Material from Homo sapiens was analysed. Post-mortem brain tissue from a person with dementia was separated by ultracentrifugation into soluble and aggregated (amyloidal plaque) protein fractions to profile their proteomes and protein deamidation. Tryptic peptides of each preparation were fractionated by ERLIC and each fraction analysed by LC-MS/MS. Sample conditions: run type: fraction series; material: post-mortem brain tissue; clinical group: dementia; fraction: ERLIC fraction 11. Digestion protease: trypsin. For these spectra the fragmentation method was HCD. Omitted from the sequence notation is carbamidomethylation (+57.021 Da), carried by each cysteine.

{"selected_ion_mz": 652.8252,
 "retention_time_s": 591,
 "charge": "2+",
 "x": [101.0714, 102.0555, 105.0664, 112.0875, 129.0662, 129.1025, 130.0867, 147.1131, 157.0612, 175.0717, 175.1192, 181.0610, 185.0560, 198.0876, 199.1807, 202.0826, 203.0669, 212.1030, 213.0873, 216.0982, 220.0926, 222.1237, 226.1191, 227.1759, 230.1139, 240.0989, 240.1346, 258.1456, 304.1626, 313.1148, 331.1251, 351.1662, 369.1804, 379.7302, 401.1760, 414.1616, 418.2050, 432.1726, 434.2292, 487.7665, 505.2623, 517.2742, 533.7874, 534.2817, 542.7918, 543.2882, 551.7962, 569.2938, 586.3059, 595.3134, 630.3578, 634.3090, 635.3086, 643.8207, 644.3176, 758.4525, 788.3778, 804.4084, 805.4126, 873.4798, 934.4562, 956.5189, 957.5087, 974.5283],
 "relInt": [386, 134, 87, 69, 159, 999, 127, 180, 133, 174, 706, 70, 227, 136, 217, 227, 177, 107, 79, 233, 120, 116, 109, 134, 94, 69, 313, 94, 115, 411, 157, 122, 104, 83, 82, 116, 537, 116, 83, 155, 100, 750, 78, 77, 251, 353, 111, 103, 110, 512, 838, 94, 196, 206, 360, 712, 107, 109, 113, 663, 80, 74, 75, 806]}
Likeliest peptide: N[+0.9840]SQTDKLVNER
ID confidence: 99%
Elemental formula: C52H89N17O22 | Error: -0.7 ppm | Species: Homo sapiens | Neutral mass: 1303.636 Da | Residues the ladder does not order: none
Marked peaks: 175.1192 (y1) | 304.1626 (y2) | 418.2050 (y3) | 517.2742 (y4) | 630.3578 (y5) | 758.4525 (y6) | 379.7302 (y6^2+) | 873.4798 (y7) | 974.5283 (y8) | 487.7665 (y8^2+) | 551.7962 (y9^2+) | 595.3134 (y10^2+) | 203.0669 (b2) | 331.1251 (b3) | 432.1726 (b4) | 788.3778 (b7) | 401.1760 (y3-NH3) | 956.5189 (y8-H2O) | 957.5087 (y8-NH3) | 542.7918 (y9-H2O^2+) | 543.2882 (y9-NH3^2+) | 586.3059 (y10-H2O^2+) | 185.0560 (b2-H2O) | 313.1148 (b3-H2O) | 414.1616 (b4-H2O) | 175.0717 (a2) | 643.8207 (parent-H2O^2+) | 644.3176 (parent-NH3^2+) | 198.0876 (int(SQ-H2O)) | 212.1030 (int(QT-H2O)) | 216.0982 (int(SQ)) | 230.1139 (int(QT)) | 101.0714 (immonium Q) | 102.0555 (immonium E) | 112.0875 (immonium R-NH3)